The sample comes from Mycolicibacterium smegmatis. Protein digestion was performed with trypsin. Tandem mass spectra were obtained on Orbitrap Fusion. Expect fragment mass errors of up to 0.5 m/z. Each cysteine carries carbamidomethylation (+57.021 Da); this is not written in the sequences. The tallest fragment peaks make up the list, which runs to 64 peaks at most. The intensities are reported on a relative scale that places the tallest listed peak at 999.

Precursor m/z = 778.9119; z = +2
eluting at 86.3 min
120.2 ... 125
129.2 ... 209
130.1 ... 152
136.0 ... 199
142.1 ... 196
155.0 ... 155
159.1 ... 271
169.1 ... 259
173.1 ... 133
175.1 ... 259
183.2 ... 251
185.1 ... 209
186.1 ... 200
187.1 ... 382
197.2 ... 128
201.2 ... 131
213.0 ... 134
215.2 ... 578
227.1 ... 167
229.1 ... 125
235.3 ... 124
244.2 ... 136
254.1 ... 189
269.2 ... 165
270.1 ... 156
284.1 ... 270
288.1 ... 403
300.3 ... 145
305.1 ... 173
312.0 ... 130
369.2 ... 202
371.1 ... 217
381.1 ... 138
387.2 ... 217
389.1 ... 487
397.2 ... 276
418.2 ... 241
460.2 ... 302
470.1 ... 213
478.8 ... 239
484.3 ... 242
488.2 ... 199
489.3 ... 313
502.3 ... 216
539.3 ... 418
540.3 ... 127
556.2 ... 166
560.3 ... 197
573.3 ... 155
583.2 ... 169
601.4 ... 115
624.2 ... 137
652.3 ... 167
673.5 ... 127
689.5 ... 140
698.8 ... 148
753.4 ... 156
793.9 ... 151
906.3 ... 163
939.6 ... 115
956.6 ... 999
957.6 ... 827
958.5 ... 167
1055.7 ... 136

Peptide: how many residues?
Residues: 16.

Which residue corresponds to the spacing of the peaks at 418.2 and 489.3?
The gap is 71.1, which matches alanine (A), residue mass 71.0.

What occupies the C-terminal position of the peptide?
Lysine (K)

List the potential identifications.
LTGDDVPADLAALTGK (secure, 99%)

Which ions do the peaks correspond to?
305.1 [y_3], 418.2 [y_4], 489.3 [y_5], 560.3 [y_6], 673.5 [y_7], 956.6 [y_10], 478.8 [y_10(2+)], 1055.7 [y_11], 215.2 [b_2], 387.2 [b_4], 502.3 [b_5], 601.4 [b_6], 129.2 [y_1-H2O], 939.6 [y_10-NH3], 197.2 [b_2-H2O], 254.1 [b_3-H2O], 369.2 [b_4-H2O], 484.3 [b_5-H2O], 187.1 [a_2], 244.2 [a_3], 573.3 [a_6]

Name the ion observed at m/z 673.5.
The ion observed at m/z 673.5 is y_7. It represents the last 7 residues (LAALTGK), charge 1+.